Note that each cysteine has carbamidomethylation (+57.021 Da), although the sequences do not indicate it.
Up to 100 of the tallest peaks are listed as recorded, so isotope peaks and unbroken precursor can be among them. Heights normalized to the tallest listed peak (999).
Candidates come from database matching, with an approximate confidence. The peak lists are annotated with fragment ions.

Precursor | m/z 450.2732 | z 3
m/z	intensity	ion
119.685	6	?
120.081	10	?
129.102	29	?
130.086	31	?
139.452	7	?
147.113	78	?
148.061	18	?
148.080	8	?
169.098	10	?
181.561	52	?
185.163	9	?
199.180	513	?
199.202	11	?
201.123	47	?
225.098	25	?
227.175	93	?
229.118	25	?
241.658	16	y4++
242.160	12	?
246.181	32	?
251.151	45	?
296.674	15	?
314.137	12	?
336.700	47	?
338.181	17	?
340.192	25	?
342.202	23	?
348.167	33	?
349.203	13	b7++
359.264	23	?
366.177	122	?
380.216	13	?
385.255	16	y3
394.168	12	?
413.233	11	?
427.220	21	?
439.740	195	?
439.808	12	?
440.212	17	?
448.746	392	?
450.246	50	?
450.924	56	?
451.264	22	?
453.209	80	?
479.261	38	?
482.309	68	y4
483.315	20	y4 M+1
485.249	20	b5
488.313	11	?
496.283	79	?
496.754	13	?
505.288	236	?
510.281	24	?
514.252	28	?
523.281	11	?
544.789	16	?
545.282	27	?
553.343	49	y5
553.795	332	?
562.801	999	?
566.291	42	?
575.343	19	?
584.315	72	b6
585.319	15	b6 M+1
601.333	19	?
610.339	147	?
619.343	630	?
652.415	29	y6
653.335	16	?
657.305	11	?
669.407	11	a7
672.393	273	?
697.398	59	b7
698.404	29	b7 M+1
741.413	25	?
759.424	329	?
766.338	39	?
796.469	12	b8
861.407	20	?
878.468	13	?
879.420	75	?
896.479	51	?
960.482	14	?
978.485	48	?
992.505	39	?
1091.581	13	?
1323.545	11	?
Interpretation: RGDGVVLVAPPLR
Confidence in the match: favoured, 75%

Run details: Sample species: Mus musculus. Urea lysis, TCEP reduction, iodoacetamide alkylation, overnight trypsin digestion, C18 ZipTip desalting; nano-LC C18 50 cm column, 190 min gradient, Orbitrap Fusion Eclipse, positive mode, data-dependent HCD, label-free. The sample: strain: immortalized bone-marrow-derived macrophages (iBMDM); material: cells; genotype: AOAH knockout; treatment: Pam3CSK4 priming then transfected Kdo2-lipid A (double stimulation); time: 6 h priming then 24 h transfection. Digestion of the proteins employed trypsin. The fragmentation method was HCD.